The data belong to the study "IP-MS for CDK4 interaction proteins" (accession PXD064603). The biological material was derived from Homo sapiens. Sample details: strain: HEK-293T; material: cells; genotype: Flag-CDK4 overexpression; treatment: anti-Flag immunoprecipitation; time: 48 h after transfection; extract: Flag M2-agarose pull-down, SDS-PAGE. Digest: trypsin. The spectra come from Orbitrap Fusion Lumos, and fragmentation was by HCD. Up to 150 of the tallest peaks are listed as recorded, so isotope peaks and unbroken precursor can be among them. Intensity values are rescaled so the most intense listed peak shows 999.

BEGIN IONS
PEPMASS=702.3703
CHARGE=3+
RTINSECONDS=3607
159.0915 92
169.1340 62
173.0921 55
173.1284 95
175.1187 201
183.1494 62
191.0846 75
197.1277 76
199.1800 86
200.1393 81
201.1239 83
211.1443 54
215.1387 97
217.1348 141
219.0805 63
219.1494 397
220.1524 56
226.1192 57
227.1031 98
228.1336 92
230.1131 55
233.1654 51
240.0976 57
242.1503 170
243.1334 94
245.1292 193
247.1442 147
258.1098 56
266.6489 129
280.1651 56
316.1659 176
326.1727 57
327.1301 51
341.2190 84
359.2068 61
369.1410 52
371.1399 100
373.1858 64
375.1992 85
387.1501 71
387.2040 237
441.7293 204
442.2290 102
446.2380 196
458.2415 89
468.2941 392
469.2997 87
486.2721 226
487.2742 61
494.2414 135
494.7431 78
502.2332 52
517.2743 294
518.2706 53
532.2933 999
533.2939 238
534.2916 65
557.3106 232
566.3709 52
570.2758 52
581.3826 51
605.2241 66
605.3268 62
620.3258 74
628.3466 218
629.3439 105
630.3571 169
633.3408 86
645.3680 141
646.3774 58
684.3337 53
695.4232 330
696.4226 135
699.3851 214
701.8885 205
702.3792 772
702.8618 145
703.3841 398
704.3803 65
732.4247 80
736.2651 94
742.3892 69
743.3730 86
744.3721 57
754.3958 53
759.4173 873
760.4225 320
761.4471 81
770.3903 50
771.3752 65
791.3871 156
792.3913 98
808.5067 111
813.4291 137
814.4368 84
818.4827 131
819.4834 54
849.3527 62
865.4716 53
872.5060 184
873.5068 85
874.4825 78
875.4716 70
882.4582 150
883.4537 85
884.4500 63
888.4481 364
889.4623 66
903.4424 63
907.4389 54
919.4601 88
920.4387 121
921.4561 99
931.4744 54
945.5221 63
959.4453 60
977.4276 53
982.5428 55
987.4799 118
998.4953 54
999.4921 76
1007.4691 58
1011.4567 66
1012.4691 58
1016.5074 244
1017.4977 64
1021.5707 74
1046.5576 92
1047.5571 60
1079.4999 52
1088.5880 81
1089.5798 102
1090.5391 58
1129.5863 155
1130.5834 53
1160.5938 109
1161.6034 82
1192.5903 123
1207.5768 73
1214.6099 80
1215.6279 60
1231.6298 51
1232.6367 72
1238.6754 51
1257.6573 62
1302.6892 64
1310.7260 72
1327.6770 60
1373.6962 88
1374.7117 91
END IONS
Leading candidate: FVPFAAVAAANC[+71.0371]INIPLM[+15.9949]R
Reliability: highly likely
Calculated mass: 2104.0962 Da; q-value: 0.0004; Order taken from the database: F1-V2, P3-A6, P16-M18
Peaks accounted for:
175.1187  y1
219.1494  a2
220.1524  a2 13C
242.1503  int(AAV)
247.1442  b2
266.6489  y4(2+)
316.1659  int(PFA)
341.2190  int(INI)
387.2040  int(PFAA)
468.2941  y4-CH4SO
469.2997  y4-CH4SO 13C
486.2721  int(PFAAV)
487.2742  int(PFAAV) 13C
532.2933  y4
533.2939  y4 13C
557.3106  int(PFAAVA)
620.3258  y17(3+)
628.3466  y5-NH3
629.3439  y5-NH3 13C
633.3408  b6
645.3680  y5
646.3774  y5 13C
695.4232  y6-CH4SO
696.4226  y6-CH4SO 13C
742.3892  y6-NH3
759.4173  y6
760.4225  y6 13C
808.5067  y7-CH4SO
872.5060  y7
873.5068  y7 13C
874.4825  b9
945.5221  b10
1046.5576  y8
1047.5571  y8 13C
1160.5938  y9
1161.6034  y9 13C
1214.6099  y10-NH3
1231.6298  y10
1232.6367  y10 13C
1238.6754  y11-CH4SO
1373.6962  y12